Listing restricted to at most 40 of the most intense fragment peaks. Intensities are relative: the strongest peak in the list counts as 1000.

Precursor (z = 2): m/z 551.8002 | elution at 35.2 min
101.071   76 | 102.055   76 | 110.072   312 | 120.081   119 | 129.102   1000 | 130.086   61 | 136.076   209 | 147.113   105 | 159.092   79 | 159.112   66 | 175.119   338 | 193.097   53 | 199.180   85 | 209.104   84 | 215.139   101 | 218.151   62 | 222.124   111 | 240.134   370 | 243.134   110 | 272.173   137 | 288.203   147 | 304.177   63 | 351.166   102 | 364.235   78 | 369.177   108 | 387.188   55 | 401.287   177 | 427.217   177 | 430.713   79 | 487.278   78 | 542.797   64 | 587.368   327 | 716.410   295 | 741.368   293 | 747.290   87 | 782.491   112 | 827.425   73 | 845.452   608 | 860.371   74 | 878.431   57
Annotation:
mz,ion
102.06,a(1)
159.09,imm W
175.12,y(1)
240.13,b(2)-18
288.20,y(2)
369.18,b(3)-18
387.19,b(3)
401.29,y(3)
487.28,y(7)^2
542.80,prec-18^2
587.37,y(4)
716.41,y(5)
845.45,y(6)
First choice: EKEEWLLR
P(correct): 0.99
Modifications: none
Molecular formula: C50H79N13O15
Calculated monoisotopic mass: 1101.5819 Da
Precursor error: +3.6 ppm
Share of listed intensity explained: 41%
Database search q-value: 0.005
Protein: Pescadillo homolog (CG4364, Q9VL96)
Residues: 583-590
Protein's organism: Drosophila melanogaster

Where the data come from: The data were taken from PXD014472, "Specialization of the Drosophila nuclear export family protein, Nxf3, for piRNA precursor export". Taxonomy: Drosophila melanogaster. Sample details: strain: w1118; material: ovary; genotype: wild type (control); time: 3-5 days old; treatment: Nxf3 immunoprecipitation; extract: anti-Nxf3 immunoprecipitate, on-bead trypsin digest. The proteins had been digested by trypsin. Peptides were fragmented with HCD and the spectra were recorded on Q Exactive HF.